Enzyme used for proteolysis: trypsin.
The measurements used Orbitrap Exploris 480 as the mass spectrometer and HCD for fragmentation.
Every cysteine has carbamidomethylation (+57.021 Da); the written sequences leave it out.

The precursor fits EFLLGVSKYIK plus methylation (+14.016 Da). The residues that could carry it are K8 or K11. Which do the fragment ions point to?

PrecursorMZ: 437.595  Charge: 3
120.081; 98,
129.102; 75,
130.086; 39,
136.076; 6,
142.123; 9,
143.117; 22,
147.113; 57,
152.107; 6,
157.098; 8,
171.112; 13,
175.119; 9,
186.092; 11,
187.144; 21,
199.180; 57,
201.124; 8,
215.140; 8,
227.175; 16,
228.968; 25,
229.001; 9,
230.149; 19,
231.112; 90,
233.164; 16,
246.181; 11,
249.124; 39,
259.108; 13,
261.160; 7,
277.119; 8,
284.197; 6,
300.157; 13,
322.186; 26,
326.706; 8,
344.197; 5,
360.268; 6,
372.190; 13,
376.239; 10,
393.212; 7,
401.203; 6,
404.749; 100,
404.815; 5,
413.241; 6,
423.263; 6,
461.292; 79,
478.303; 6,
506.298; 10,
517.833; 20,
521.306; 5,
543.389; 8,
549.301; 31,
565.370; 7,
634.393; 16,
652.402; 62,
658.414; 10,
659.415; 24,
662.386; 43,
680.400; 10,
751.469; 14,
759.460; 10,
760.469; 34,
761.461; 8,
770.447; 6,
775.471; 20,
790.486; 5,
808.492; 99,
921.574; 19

K8 is the site: EFLLGVSK[Methyl]YIK. What is seen for y1 at 147.113 and y3 at 423.263 fits K8 and does not fit K11.

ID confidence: 0.90
Fragment annotation: 120.081: immonium F, 129.102: y1-18, 130.086: y1-17, 136.076: immonium Y, 143.117: int(LG-28), 147.113: y1, 157.098: int(GV), 171.112: int(LG), 199.180: int(LL-28), 227.175: int(LL), 230.149: int(SK[Methyl]), 233.164: int(FL-28), 249.124: a2, 259.108: b2-18, 261.160: int(FL), 277.119: b2, 284.197: int(LLG), 326.706: y5^2, 372.190: b3-18, 376.239: y6^2, 393.212: int(SK[Methyl]Y), 404.749: y7^2, 423.263: y3, 461.292: y8^2, 506.298: int(SK[Methyl]YI), 517.833: y9^2, 565.370: y4, 634.393: y5-18, 652.402: y5, 751.469: y6, 790.486: y7-18, 808.492: y7, 921.574: y8